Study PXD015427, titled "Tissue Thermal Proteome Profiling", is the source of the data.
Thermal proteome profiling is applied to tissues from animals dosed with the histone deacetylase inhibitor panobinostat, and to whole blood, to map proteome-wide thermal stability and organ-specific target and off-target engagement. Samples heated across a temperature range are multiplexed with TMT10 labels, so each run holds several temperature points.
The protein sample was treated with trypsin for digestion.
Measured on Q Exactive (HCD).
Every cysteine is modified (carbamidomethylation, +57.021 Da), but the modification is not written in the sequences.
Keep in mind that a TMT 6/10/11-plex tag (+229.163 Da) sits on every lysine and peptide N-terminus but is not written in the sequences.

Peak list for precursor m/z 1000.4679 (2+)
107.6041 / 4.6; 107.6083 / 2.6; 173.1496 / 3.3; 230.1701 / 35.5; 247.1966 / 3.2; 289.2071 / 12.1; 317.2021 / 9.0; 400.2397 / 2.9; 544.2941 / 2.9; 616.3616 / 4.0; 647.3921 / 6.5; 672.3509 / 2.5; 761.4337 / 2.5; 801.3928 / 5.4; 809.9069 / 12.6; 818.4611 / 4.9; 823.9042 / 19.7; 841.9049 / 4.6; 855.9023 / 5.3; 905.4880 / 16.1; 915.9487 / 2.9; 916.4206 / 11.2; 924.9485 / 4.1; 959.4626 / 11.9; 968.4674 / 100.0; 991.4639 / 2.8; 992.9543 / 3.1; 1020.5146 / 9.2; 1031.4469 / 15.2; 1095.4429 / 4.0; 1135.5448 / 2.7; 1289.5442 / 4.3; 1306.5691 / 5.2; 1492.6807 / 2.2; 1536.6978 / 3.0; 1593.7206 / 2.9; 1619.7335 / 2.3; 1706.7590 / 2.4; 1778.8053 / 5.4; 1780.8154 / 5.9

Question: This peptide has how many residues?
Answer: Residue count: 15.

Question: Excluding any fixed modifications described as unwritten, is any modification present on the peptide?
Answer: Yes, it is modified: oxidation on M2.

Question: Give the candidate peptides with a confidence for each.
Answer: SM[Oxidation]GSQEDDSGNKPSS [0.99]

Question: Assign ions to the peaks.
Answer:
647.39,y4
761.43,y5
818.46,y6
905.49,y7
1020.51,y8
1135.54,y9
1536.70,y13
317.20,b1
1095.44,b8
855.90,b12²⁺
1619.73,y14-CH4SO
400.24,b2-CH4SO
544.29,b4-CH4SO
672.35,b5-CH4SO
801.39,b6-CH4SO
916.42,b7-CH4SO
1031.45,b8-CH4SO
1289.54,b11-CH4SO
289.21,a1
968.47,precursor-CH4SO²⁺
991.46,precursor-H2O²⁺
616.36,SGNK internal
230.17,tag ion

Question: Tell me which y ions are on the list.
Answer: y4, y5, y6, y7, y8, y9 and y13.

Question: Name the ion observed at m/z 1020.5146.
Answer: The signal at m/z 1020.5146 is annotated y8: the last 8 residues (DSGNKPSS), charge 1+.

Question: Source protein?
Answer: COP9 signalosome complex subunit 3 (Cops3, Q68FW9), residues 407 to 421.

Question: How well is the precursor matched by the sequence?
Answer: theoretical_mz=1000.4676; error=+0.3 ppm.